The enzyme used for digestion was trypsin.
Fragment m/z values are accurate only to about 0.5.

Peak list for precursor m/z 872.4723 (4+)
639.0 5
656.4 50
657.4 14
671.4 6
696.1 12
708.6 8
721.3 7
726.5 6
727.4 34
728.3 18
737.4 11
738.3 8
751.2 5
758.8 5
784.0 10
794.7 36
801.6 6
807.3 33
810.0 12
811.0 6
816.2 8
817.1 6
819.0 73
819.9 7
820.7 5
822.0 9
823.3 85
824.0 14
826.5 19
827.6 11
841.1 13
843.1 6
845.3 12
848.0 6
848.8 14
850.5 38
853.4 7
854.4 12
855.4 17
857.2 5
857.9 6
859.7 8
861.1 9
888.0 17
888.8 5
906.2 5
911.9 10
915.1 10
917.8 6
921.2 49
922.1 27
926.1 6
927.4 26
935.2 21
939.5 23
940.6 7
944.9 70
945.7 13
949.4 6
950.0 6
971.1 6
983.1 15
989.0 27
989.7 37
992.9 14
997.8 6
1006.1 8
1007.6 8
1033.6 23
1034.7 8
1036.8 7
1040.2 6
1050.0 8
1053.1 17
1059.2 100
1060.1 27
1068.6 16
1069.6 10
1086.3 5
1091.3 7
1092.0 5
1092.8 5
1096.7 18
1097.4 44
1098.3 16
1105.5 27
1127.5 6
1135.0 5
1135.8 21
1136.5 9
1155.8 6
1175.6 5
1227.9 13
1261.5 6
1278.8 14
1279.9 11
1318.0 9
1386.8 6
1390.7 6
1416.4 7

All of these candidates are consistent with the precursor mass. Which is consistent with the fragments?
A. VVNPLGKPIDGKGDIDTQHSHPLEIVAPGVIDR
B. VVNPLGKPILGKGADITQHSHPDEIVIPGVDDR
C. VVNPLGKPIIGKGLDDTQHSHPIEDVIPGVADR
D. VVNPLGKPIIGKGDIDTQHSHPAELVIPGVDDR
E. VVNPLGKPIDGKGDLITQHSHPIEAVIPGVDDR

A, sequence VVNPLGKPIDGKGDIDTQHSHPLEIVAPGVIDR.

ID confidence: 0.99
Explained peaks: 1059.2 = y30 3+; 819.0 = y23 3+; 944.9 = b27 3+; 656.4 = y6; 921.2 = b26 3+ or y26-H2O 3+; 850.5 = b24 3+; 727.4 = y7; 807.3 = b23 3+; 939.5 = y9; 1033.6 = b10; 935.2 = y17 2+; 826.5 = y8; 728.3 = y7 13C; 1068.6 = y10; 657.4 = y6 13C; 1278.8 = y12; 1227.9 = y23 2+; 810.0 = b16 2+; 696.1 = b14 2+; 1279.9 = y12 13C; 827.6 = y8 13C; 1069.6 = y10 13C; 1034.7 = b10 13C; 940.6 = y9 13C; 1416.4 = b27 2+; 1390.7 = b14